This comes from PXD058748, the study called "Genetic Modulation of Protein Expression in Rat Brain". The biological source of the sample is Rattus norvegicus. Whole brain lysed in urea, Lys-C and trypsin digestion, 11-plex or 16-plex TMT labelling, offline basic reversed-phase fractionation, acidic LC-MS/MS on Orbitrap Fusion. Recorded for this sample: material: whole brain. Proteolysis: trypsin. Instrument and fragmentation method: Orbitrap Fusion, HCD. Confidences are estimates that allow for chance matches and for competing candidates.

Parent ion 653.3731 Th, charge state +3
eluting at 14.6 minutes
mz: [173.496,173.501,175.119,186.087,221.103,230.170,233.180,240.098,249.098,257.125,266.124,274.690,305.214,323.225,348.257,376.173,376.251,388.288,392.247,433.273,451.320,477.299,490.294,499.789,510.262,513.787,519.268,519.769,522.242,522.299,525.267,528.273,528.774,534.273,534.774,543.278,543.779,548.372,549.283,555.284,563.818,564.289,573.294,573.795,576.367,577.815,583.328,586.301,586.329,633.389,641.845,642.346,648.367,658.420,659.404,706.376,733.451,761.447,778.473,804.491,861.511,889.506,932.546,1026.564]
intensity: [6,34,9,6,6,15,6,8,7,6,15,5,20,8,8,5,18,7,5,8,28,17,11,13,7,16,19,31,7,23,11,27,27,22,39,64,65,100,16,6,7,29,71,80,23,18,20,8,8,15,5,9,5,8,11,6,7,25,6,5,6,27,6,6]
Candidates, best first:
1) (+304.21)-ATVGQQHQQQPK(+304.21): 99%
Formula: C72[13C]14H142N22[15N]4O25
Theoretical neutral mass: 1957.0991 Da
Bonds covered: 11 of 11
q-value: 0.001
Species: Rattus norvegicus
Order not shown by the fragments: none
Peak assignments:
y2^2: 274.690
whole tag: 305.214
a1: 348.257
b1: 376.251
y1: 451.320
b2: 477.299
b7^2: 513.787
int(QQHQ): 522.242
y2: 548.372
b3: 576.367
b8^2: 577.815
b4: 633.389
b9^2: 641.845
y3-H2O: 658.420
y3-NH3: 659.404
a5: 733.451
b5: 761.447
y4: 804.491
a6: 861.511
b6: 889.506
y5: 932.546
b7: 1026.564